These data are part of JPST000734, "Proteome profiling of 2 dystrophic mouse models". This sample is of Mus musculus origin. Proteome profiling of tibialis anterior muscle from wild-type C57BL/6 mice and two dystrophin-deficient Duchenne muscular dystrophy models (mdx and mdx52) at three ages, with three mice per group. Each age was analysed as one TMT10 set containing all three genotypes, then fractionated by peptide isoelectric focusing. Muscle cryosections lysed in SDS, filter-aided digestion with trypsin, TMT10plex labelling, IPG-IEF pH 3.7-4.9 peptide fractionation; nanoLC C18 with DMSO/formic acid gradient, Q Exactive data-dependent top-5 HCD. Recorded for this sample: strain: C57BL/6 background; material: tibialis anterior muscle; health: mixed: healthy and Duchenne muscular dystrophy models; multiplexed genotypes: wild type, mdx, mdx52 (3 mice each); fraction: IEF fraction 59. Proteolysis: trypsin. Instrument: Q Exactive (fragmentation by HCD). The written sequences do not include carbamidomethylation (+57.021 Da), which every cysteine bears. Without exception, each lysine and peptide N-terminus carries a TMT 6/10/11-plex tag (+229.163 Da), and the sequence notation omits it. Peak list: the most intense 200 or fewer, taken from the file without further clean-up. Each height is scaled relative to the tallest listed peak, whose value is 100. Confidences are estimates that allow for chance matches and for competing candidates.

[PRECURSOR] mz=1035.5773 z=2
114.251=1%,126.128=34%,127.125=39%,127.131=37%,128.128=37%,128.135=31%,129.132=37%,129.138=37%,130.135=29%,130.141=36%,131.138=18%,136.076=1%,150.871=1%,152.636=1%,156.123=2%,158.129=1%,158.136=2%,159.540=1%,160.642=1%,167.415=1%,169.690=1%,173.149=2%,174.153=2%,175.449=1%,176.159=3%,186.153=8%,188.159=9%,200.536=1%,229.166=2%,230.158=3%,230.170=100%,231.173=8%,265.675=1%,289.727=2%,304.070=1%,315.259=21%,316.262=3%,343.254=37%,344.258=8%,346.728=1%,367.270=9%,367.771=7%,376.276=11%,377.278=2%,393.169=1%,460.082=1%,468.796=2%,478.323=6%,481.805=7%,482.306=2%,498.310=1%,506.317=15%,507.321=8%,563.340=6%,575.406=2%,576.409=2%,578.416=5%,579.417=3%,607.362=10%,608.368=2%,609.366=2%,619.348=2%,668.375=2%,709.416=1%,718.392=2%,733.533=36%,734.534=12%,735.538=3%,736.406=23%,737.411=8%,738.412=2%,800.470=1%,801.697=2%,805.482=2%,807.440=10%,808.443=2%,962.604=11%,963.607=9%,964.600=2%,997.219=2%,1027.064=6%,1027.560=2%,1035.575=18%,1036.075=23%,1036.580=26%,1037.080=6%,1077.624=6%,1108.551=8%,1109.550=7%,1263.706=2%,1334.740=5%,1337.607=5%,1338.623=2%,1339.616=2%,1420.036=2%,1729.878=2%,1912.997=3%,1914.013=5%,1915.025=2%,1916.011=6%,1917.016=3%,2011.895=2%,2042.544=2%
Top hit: LYTEAWDNDKK
Certainty: high, 99%
Modifications: only the fixed ones
Molecular formula: C86[13C]12H151N18[15N]3O27
Calculated mass: 2069.1402 Da
Source protein: Nebulin (Neb, A0A571BF58)
Species: Mus musculus
Fragment annotation: 376.276: y(1); 733.533: y(2); 962.604: y(4); 1077.624: y(5); 1263.706: y(6); 1334.740: y(7); 343.254: b(1); 506.317: b(2); 607.362: b(3); 736.406: b(4); 807.440: b(5); 1108.551: b(7); 1337.607: b(9); 718.392: b(4)-H2O; 315.259: a(1); 478.323: a(2); 1027.064: prec-NH3(2+); 1035.575: prec(2+); 136.076: imm Y; 230.170: tag ion; 126.128: reporter ion; 127.125: reporter ion; 127.131: reporter ion; 128.128: reporter ion; 128.135: reporter ion; 129.132: reporter ion; 129.138: reporter ion; 130.135: reporter ion; 130.141: reporter ion; 131.138: reporter ion; 231.173: tag ion M+1; 316.262: a(1) M+1; 344.258: b(1) M+1; 377.278: y(1) M+1; 507.321: b(2) M+1; 608.368: b(3) M+1; 734.534: y(2) M+1; 735.538: y(2) M+2; 737.411: b(4) M+1; 738.412: b(4) M+2; 808.443: b(5) M+1; 963.607: y(4) M+1; 1027.560: prec-NH3(2+) M+1; 1036.075: prec(2+) M+1; 1036.580: prec(2+) M+2; 1037.080: prec(2+) M+3; 1109.550: b(7) M+1